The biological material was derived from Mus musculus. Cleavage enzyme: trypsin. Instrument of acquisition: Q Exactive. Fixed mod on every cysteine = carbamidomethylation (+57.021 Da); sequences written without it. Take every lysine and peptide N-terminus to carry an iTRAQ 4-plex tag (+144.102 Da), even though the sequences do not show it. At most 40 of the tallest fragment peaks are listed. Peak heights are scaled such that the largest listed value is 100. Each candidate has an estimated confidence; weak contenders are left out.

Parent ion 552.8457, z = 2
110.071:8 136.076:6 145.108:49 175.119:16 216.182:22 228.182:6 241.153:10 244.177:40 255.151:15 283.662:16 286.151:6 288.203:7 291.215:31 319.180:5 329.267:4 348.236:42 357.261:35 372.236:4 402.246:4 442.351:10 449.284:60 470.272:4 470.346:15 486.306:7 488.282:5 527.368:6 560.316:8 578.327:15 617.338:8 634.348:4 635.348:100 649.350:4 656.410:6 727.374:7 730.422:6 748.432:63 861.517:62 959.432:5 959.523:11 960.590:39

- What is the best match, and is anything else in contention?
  {"VLLGETGK": "99%"}

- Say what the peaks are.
  291.215 [y1], 348.236 [y2], 449.284 [y3], 578.327 [y4], 635.348 [y5], 748.432 [y6], 861.517 [y7], 244.177 [b1], 357.261 [b2], 470.346 [b3], 527.368 [b4], 656.410 [b5], 560.316 [y4-H2O], 617.338 [y5-H2O], 730.422 [y6-H2O], 216.182 [a1], 329.267 [a2], 442.351 [a3], 145.108 [intact tag]

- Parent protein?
  Small ribosomal subunit protein uS17 (Rps11, P62281), residues 23 to 30.

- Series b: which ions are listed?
  b1, b2, b3, b4 and b5.

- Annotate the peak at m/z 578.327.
  The ion at m/z 578.327 is y4, corresponding to the last 4 residues (ETGK), charge 1+.